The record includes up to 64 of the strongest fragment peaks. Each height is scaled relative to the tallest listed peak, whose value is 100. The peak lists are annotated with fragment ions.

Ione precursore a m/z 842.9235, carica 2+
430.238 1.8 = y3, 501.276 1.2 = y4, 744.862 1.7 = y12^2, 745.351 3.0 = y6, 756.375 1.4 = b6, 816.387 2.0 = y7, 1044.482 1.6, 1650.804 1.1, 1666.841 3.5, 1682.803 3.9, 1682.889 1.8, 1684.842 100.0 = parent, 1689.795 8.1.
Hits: {"PVTEK[hydroxyisobutyryl]DLAEDAPWK": "35%"}

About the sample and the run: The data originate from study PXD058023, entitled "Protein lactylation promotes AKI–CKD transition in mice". The sample was prepared from Mus musculus. Conditions of this sample: material: kidney. The digesting enzyme was trypsin. Instrument for these spectra: timsTOF Pro. Fragments with a clear isotope pattern were recalculated as singly charged ions.